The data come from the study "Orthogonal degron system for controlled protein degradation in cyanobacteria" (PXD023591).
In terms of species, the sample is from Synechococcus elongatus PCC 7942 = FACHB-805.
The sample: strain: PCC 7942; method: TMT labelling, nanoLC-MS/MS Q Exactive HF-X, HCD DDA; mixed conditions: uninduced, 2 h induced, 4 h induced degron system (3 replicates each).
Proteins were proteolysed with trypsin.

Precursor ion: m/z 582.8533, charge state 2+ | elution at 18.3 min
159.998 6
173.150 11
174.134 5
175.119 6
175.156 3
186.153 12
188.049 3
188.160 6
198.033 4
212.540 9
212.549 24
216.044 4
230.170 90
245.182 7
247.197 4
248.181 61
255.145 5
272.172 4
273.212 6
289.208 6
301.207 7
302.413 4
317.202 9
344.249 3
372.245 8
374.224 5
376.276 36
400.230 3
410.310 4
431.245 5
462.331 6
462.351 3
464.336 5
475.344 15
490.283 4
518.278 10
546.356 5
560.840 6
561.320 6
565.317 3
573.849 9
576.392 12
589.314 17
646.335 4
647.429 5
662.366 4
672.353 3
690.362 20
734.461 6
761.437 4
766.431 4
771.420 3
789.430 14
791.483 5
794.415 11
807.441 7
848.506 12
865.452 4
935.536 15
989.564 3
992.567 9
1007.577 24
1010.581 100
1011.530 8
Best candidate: [TMT6plex]-SGGSATVK[TMT6plex]
Reliability: 0.99
Not ruled out: n/a
Calculated mass: 1163.6916 Da
Intensity explained: 42%
Bonds covered: 7 of 7
Measured neutral mass: 1163.692 Da
Annotated peaks: intact tag (230.170); a1 (289.208); b1 (317.202); b2 (374.224); y1 (376.276); b3 (431.245); y2 (475.344); a4 (490.283); b4 (518.278); a5 (561.320); p-H2O++ (573.849); y3 (576.392); b5 (589.314); y4 (647.429); a6 (662.366); b6-H2O (672.353); b6 (690.362); y5 (734.461); a7 (761.437); b7-H2O (771.420); b7 (789.430); y6 (791.483); y7 (848.506)
Likely also present: [TMT6plex]-AAPPAEQPR (2+), giving y1 (175.119); y2 (272.172); b2 (372.245); y3 (400.230); b6 (766.431); y7 (794.415); y8 (865.452)